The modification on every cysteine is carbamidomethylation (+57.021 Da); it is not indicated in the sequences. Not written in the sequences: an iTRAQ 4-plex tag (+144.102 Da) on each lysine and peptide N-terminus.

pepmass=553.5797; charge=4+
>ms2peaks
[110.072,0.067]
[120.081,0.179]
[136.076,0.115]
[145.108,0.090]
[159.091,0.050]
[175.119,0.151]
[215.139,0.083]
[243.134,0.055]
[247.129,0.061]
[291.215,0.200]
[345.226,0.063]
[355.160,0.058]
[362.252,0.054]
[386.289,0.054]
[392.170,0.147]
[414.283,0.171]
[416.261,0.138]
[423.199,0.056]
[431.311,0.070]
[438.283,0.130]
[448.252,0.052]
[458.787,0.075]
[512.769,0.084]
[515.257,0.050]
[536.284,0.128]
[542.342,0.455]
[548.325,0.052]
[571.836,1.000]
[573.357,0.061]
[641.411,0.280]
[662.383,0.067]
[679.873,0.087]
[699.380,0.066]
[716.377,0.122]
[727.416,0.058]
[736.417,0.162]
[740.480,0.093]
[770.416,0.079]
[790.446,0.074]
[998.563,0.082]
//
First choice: LGVQVVITDPEKLDQIR, almost certain, 99%
Molecular formula: C93[13C]6H171N25[15N]2O29
Monoisotopic mass: 2210.2878 Da
Precursor mass error: +0.9 ppm
Matched intensity: 57%
Taxon: Mus musculus
Measured neutral mass: 2210.290 Da
Order not shown by the fragments: L1-V3, T8-D9, P10-E11, K12-D14, Q15-I16
Peaks accounted for: y1 at 175.119, y3 at 416.261, y6(2+) at 458.787, y8(2+) at 571.836, y10(2+) at 679.873, y11(2+) at 736.417, b3 at 414.283, b4 at 542.342, b5 at 641.411, b6 at 740.480, y11-H2O(2+) at 727.416, a3 at 386.289, internal-IT at 215.139, tag ion at 145.108

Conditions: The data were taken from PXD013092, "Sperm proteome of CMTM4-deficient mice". Organism: Mus musculus. Experimental condition: material: sperm; itraq mix: Cmtm4 knockout and wild type. The protease used was trypsin. Measured on Q Exactive.